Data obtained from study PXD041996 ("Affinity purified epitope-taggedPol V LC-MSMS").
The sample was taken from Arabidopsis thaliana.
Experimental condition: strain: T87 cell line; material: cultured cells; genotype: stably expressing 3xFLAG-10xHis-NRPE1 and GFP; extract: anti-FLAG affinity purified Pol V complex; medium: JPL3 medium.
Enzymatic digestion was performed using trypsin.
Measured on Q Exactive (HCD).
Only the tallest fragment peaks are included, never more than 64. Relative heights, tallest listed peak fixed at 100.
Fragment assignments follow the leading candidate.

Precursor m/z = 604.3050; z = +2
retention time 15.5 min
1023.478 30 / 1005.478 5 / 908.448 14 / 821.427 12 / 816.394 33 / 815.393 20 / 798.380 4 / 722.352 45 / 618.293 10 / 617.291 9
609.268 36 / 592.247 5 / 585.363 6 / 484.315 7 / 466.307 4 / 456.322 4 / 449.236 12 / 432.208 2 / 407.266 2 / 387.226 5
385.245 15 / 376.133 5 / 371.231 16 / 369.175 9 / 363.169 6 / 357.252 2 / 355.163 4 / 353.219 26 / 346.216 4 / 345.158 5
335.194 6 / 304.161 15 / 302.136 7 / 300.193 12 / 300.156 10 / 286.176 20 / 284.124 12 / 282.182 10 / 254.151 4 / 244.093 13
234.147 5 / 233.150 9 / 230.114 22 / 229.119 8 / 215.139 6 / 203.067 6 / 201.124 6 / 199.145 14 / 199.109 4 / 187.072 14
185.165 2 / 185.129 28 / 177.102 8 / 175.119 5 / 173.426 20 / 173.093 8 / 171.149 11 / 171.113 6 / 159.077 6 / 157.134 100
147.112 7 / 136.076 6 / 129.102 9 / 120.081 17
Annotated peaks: 129.102 y1-18, 147.112 y1, 157.134 a2, 185.129 b2, 201.124 int(ID-28), 203.067 int(DS), 229.119 int(ID), 234.147 y2, 282.182 int(SVI-18), 284.124 int(DSV-18), 300.156 b3, 300.193 int(SVI), 302.136 int(DSV), 335.194 y3, 369.175 b4-18, 376.133 int(C[Carbamidomethyl]NT), 432.208 y4-17, 449.236 y4, 592.247 y5-17, 609.268 y5, 722.352 y6, 821.427 y7, 908.448 y8, 1005.478 y9-18, 1023.478 y9
Proposed sequence: AIDSVIC[Carbamidomethyl]NTSK
Est. probability: 0.99
PTMs: carbamidomethylation on C7
Calculated monoisotopic mass: 1206.5914 Da
Precursor mass error: +3.3 ppm
Explained intensity: 50%
Bonds covered: 9 of 10
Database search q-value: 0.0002
Measured neutral mass: 1206.595 Da